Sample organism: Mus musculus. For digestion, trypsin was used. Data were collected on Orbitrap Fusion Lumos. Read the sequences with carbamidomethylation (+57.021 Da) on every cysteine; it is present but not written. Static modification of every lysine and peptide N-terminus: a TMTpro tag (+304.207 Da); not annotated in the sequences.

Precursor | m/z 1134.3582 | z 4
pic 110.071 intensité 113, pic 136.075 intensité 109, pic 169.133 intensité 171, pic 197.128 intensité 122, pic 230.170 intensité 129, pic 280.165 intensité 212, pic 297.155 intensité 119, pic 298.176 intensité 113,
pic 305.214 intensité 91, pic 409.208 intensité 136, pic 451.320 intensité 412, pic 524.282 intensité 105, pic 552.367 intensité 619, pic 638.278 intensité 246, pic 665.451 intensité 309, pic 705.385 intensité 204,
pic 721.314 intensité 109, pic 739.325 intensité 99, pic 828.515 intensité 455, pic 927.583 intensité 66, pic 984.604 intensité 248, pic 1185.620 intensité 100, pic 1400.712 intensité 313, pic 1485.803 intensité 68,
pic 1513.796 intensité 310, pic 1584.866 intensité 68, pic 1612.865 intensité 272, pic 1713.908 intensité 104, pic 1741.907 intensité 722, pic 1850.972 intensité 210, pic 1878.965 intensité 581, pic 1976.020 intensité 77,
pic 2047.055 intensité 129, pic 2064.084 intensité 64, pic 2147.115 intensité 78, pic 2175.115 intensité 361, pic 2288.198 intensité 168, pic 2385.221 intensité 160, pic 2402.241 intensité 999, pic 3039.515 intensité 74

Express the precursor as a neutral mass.
The calculation (m/z − 1.00728) × 4 returns 4533.404 Da.

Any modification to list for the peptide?
None to report.

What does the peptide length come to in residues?
Residues: 35.

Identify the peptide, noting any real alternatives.
1. REDYFGITNLVEHPAQLNPPVDNDTPVTLGVYLTK: firm

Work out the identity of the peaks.
2402.24,b18+
1741.91,b12+
552.37,y2+
1878.97,b13+
828.52,y4+
451.32,y1+
2175.12,b16+
1400.71,b9+
1513.80,b10+
665.45,y3+
1612.87,b11+
984.60,y6+
638.28,int PPVDND
280.17,int TPV-H2O
1850.97,a13+
705.39,b3+
169.13,int PV-CO
2288.20,b17+
2385.22,b18-NH3+
409.21,int PPVD
2047.06,b15+
197.13,int PV
297.16,int PAQ
298.18,int TPV
110.07,immonium H
136.08,immonium Y
524.28,int PAQLN
1713.91,a12+
1185.62,b7+
305.21,whole tag
2147.12,a16+
1976.02,b14+
3039.52,b24+
1485.80,a10+
1584.87,a11+
927.58,y5+

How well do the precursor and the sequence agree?
The error is -0.1 ppm relative to the theoretical m/z of 1134.3583.

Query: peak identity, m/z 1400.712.
The peak at m/z 1400.712 is assigned to b9+, which represents the first 9 residues (REDYFGITN), charge 1+.

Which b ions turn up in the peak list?
b3, b7, b9, b10, b11, b12, b13, b14, b15, b16, b17, b18 and b24.